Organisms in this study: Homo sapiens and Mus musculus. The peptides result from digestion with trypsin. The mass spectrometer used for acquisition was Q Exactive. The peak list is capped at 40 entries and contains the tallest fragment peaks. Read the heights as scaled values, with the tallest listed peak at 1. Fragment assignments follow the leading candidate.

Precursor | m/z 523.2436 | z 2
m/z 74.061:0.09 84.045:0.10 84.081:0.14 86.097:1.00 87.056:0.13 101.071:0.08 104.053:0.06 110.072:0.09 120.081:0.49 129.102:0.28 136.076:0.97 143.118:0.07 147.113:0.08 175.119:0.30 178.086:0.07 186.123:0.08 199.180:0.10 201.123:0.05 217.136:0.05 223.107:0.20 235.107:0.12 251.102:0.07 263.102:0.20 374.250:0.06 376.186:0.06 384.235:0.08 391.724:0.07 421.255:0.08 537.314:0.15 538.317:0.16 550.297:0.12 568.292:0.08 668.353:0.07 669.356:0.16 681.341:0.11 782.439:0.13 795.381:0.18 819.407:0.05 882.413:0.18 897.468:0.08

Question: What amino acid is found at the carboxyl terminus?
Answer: R (arginine).

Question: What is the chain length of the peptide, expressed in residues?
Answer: The peptide has 8 residues.

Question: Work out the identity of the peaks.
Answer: [(175.119, "y1 +R"), (421.255, "y3 +FV"), (550.297, "y4 +E"), (681.341, "y5 +M"), (795.381, "y6 +N"), (882.413, "y7 +S"), (251.102, "b2 +YS"), (223.107, "a2"), (376.186, "int EFV"), (84.045, "imm(E-18)"), (87.056, "imm(N)"), (104.053, "imm(M)"), (120.081, "imm(F)"), (136.076, "imm(Y)")]

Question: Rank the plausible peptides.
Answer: YSNMEFVR, high, 99%